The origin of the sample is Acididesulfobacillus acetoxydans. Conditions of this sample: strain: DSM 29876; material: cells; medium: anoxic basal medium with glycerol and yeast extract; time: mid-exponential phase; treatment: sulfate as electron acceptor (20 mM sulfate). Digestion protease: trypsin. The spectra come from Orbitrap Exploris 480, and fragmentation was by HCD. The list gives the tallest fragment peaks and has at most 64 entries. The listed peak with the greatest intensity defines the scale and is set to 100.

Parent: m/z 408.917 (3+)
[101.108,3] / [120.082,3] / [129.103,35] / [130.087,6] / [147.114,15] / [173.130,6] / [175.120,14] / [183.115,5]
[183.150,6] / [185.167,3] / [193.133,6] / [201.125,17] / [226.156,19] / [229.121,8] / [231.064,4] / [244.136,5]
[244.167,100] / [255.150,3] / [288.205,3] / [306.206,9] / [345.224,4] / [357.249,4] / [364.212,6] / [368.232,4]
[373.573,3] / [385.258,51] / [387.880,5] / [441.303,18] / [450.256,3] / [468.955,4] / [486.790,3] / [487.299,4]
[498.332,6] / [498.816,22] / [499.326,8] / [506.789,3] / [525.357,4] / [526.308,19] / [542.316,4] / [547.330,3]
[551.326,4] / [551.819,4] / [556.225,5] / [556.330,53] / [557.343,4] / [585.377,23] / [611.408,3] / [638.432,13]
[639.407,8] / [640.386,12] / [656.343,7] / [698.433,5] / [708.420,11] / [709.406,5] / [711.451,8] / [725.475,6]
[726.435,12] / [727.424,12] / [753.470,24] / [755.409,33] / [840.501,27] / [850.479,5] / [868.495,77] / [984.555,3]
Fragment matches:
147.114,y1 +K
244.167,y2 +P
357.249,y3 +I
441.303,y8^2
498.816,y9^2 +D
556.330,y10^2 +D
229.121,b2 +ID
868.495,b8
129.103,y1-H2O
130.087,y1-NH3
226.156,y2-H2O
547.330,y10-H2O^2
850.479,b8-H2O
201.125,a2
840.501,a8
231.064,int(DD)
101.108,immonium K
Assignment: IDDLGRVVIPK
Posterior probability: 99%
Lower-ranked matches: none
PTMs: none
Monoisotopic mass: 1223.7238 Da
Matched intensity: 51%
Bond coverage: 6 of 10
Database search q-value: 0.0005
Source protein: Stage V sporulation protein T (DEACI_0532, A0A8S0W1U2)
Residues: 10-20
Protein's organism: Acididesulfobacillus acetoxydans
Order not fixed by the main ion series: L4-V8